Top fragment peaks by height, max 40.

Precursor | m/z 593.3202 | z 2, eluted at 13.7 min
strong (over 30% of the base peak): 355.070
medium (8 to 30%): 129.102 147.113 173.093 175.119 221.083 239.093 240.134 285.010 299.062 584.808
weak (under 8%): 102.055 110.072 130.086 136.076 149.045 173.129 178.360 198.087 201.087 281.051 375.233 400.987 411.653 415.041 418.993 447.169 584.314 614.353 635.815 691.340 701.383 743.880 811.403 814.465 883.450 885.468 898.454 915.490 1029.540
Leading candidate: RNPTGGVESLR
Reliability: 90%
Runners-up: none found
PTMs: none | Theoretical neutral mass: 1184.6262 Da | Precursor error: -0.3 ppm | Share of listed intensity explained: 14% | Bonds covered: 5 of 10 | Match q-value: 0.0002 | Taxon: Vibrio cholerae | Measured neutral mass: 1184.626 Da
Interpreted peaks:
* 584.81 = precursor-NH3(2+)
* 175.12 = y1
* 898.45 = b9
* 915.49 = y9
* 1029.54 = y10
* 811.40 = b8
* 584.31 = precursor-H2O(2+)
* 375.23 = y3
* 102.06 = imm. E

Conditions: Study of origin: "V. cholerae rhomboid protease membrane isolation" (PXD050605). Derived from Vibrio cholerae O1 biovar El Tor str. N16961. Experimental condition: strain: N16961; material: membrane fraction; fraction: gel band 10. Enzymatic digestion was performed using trypsin. For these measurements the instrument was Orbitrap Fusion Lumos.